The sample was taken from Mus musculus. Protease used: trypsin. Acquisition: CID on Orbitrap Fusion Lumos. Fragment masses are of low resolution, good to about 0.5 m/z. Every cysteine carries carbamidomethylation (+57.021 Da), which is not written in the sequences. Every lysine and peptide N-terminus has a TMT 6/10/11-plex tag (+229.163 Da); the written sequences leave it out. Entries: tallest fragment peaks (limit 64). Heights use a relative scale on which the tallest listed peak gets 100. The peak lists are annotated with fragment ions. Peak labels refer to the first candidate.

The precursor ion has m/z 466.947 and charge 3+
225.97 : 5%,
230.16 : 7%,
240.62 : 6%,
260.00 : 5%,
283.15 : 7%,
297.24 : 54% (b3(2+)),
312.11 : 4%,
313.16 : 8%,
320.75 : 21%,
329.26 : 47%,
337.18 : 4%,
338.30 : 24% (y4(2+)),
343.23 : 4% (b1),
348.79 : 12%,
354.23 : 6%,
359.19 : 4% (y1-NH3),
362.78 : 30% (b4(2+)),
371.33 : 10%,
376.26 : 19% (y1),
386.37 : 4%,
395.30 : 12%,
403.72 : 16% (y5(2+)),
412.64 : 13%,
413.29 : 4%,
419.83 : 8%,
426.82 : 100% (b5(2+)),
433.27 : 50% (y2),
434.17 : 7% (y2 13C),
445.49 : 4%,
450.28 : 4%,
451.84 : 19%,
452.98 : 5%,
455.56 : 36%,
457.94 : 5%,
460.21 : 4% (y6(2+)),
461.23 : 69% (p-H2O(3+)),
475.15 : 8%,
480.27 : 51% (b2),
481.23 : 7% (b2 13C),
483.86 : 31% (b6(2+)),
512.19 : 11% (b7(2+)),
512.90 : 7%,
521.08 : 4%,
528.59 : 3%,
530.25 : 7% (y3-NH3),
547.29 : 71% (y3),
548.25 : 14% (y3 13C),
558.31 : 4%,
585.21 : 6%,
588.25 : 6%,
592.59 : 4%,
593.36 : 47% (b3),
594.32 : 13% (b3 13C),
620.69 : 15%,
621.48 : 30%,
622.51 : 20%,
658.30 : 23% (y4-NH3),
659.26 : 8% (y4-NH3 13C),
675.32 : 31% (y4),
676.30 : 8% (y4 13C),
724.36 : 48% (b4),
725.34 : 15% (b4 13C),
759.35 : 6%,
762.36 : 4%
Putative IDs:
- IHLMQNGK | 99%
Mods: only the fixed ones; Chemical formula: C56[13C]8H109N15[15N]2O15S; Calculated mass: 1397.8219 Da; Explained intensity: 67%; Order taken from the database: none